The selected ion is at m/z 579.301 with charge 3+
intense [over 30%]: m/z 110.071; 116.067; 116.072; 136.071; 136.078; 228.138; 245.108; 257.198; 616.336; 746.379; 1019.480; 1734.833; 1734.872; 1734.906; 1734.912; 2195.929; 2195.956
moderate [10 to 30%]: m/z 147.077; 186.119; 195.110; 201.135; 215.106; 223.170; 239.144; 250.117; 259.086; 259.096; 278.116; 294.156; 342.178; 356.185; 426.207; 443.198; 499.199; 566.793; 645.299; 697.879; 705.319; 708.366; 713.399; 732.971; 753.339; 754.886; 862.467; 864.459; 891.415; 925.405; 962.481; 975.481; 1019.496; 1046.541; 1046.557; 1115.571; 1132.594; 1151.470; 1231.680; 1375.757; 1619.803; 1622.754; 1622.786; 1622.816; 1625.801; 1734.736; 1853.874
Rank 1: LNNYVLGAQLSHGHVN
Match probability: 0.99
Mods: none; Formula: C76H118N24O23; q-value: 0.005; Protein match: Adhesion G-protein coupled receptor G5 (ADGRG5, Q8IZF4); Position in protein: 151-166; Neutral mass: 1734.881 Da; Stretches of unproven order: Q9-H12, G13-N16
Peak assignments: 426.207 (y4) | 891.415 (y8) | 962.481 (y9) | 1019.496 (y10) | 1132.594 (y11) | 566.793 (y11++) | 1231.680 (y12) | 616.336 (y12++) | 697.879 (y13++) | 754.886 (y14++) | 1622.816 (y15) | 228.138 (b2) | 342.178 (b3) | 215.106 (y2-NH3) | 746.379 (y7-NH3) | 1115.571 (y11-NH3) | 294.156 (int GHV) | 110.071 (Imm-H) | 136.078 (Imm-Y)

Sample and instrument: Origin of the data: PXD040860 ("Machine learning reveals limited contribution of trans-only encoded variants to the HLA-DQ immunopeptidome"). Sample origin: Homo sapiens. Conditions of this sample: run type: fraction series; strain: IHW09013; material: HLA-homozygous B lymphoblastoid cells; medium: RPMI with 15% fetal bovine serum and sodium pyruvate; extract: HLA-DQ-bound peptides (SPVL3 antibody affinity eluate); fraction: RP-HPLC fraction 20. The spectra come from peptides that were not subjected to protease digestion. The data come from TripleTOF 5600.